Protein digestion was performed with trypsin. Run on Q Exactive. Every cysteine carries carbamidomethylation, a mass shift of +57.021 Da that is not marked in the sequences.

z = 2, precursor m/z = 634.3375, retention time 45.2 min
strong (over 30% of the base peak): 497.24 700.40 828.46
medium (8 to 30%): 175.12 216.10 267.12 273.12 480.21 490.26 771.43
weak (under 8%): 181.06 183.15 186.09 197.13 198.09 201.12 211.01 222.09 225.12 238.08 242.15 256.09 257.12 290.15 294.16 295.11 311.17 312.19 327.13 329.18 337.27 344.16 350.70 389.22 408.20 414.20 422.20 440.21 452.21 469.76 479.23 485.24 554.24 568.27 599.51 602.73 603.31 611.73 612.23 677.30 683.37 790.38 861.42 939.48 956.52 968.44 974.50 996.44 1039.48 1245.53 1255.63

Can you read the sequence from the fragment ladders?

Converting the precursor at m/z 634.3375 (2+) to neutral mass gives 1266.660 Da.

y-ion ladder, read starting at the C-terminus, from H2O plus a proton (19.018):
y1 175.12: +156.10 = R
y2 290.15: +115.03 = D
y3 389.22: +99.07 = V
y4 490.26: +101.04 = T
y6 700.40: +210.14 = maybe L/I + P; order not shown
y7 771.43: +71.03 = A
y8 828.46: +57.03 = G
y9 956.52: +128.06 = Q
Gap from the last y ion to MH+: 311.15 = an unread stretch

b series, reading in from the N-terminus, initial value a proton (1.007):
b? 225.12: +224.11 = an unread stretch
b? 440.21: +215.09 = maybe N + T, or Q + S; order not shown
b? 497.24: +57.03 = G
b? 568.27: +71.03 = A

The complement of y 956.52 lies 87.03 from b 225.12: S

So far the sequence reads <224.11>SQGA<210.14>TVDR, with masses in place of the unread parts.

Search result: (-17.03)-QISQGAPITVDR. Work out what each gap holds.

- (-17.03)-QI: calculated 224.116, observed 224.11
- PI: calculated 210.137, observed 210.14
Peptide mass: 1266.657 Da (calculated).

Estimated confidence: 0.99
Fragment assignments:
* 175.12 = y1
* 186.09 = int. QG
* 197.13 = a2
* 198.09 = int. SQ-H2O
* 201.12 = int. IS
* 216.10 = int. SQ
* 225.12 = b2
* 257.12 = int. QGA
* 273.12 = y2-NH3
* 290.15 = y2
* 311.17 = int. ISQ-H2O
* 329.18 = int. ISQ
* 344.16 = int. SQGA
* 350.70 = y6²⁺
* 389.22 = y3
* 422.20 = b4-H2O
* 440.21 = b4
* 469.76 = y9-H2O²⁺
* 479.23 = b5-H2O
* 480.21 = b5-NH3
* 490.26 = y4
* 497.24 = b5
* 568.27 = b6
* 683.37 = y6-NH3
* 700.40 = y6
* 771.43 = y7
* 828.46 = y8
* 939.48 = y9-NH3
* 956.52 = y9